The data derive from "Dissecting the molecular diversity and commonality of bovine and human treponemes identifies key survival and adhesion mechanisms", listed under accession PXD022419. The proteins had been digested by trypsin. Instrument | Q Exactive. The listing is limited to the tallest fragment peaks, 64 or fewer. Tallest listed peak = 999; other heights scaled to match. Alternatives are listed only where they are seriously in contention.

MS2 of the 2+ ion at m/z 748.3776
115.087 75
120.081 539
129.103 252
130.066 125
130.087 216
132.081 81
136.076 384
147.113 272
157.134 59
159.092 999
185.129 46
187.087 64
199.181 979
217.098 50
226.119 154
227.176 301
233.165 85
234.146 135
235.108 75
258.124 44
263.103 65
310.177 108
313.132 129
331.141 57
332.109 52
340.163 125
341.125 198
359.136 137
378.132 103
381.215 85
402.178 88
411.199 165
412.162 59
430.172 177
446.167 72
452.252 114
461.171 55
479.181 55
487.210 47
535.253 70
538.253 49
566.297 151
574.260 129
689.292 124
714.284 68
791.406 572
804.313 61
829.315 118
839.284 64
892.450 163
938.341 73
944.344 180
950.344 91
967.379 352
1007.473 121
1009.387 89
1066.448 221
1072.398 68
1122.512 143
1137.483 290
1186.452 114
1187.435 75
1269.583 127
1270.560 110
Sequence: IIFDDTPQNAFSK
P(correct): 99%
Mods: none | Formula: C68H102N16O22 | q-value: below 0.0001 | Order taken from the database: P7-Q8
Assignments:
120.08  imm. F
129.10  y1-H2O
130.09  y1-NH3
147.11  y1
199.18  a2
227.18  b2
234.15  y2
332.11  internal DDT
340.16  internal PQN
378.13  internal FDD
381.22  y3
411.20  internal PQNA
452.25  y4
479.18  internal FDDT
566.30  y5
791.41  y7
892.45  y8
1007.47  y9
1122.51  y10
1269.58  y11